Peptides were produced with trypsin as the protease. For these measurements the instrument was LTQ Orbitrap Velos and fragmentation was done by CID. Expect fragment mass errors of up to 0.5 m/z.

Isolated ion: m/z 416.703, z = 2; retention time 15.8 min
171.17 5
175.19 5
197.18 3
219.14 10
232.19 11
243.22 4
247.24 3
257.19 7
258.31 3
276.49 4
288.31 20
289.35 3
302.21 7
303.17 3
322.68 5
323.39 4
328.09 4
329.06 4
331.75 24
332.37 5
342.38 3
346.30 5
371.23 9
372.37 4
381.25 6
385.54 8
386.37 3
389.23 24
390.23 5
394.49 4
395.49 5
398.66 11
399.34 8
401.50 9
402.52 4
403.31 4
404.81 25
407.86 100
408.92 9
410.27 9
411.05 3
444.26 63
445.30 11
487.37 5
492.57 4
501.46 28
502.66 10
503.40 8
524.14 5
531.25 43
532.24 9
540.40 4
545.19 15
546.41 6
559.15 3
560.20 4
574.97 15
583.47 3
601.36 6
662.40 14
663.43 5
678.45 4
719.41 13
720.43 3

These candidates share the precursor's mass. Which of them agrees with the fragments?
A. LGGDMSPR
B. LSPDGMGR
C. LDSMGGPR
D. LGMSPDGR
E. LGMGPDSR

Pick D, LGMSPDGR. Compare the matched b and y ions: 6 for A, 4 for B, 5 for C, 11 for D and 7 for E.

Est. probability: 99%
Identified fragments:
m/z 171.17: b2
m/z 175.19: y1
m/z 232.19: y2
m/z 302.21: b3
m/z 331.75: y6^2
m/z 371.23: b4-H2O
m/z 389.23: b4
m/z 390.23: b4 M+1
m/z 407.86: prec-H2O^2
m/z 444.26: y4
m/z 445.30: y4 M+1
m/z 531.25: y5
m/z 532.24: y5 M+1
m/z 601.36: b6
m/z 662.40: y6
m/z 663.43: y6 M+1
m/z 719.41: y7
m/z 720.43: y7 M+1